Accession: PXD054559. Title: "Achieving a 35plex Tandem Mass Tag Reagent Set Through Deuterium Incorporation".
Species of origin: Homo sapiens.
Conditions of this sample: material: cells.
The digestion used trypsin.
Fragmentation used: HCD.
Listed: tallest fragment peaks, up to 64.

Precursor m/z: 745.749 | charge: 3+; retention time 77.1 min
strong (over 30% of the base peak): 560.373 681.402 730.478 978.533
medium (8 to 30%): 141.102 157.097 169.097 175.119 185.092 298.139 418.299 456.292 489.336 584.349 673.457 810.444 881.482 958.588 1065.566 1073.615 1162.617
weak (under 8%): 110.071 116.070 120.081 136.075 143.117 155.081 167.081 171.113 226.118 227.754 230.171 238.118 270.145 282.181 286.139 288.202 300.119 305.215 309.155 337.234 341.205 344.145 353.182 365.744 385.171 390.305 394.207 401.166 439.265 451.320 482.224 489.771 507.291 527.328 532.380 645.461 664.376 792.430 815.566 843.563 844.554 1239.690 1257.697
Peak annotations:
681.40 y7
560.37 b3
978.53 y10
730.48 b5
1073.62 b8
169.10 int(PA)
456.29 y4
673.46 b4
298.14 int(PAE)
489.34 b2
418.30 b1
1162.62 y12
141.10 int(PA-CO)
175.12 y1
810.44 y8
958.59 b7
881.48 y9
584.35 y6
185.09 int(PS)
157.10 int(PS-CO)
1065.57 y11
439.27 y4-NH3
341.21 y7(2+)
143.12 int(LG-CO)
843.56 b6
155.08 int(PG)
171.11 int(LG)
664.38 y7-NH3
390.31 a1
305.22 tag ion
489.77 y10(2+)
286.14 int(GLD)
226.12 int(PGA)
167.08 int(PS-H2O)
401.17 int(GLDD)
1257.70 b10
527.33 y5
792.43 y8-H2O
532.38 a3
645.46 a4
282.18 int(PAL)
394.21 int(PGAPA)
482.22 int(PSPAE)
1239.69 b10-H2O
344.15 int(LDD)
507.29 int(PGAPAL)
288.20 y2
300.12 int(DPS)
353.18 int(PSPA)
385.17 int(SPAE)
815.57 a6
First choice: (+304.21)-LAALGLDDPSPAEPGAPALR
Assignment confidence: very high, 99%
Competing matches: nothing close
Intensity explained: 94%
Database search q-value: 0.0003
Protein: RNA-binding E3 ubiquitin-protein ligase MEX3C (MEX3C, Q5U5Q3)
Observed mass: 2234.225 Da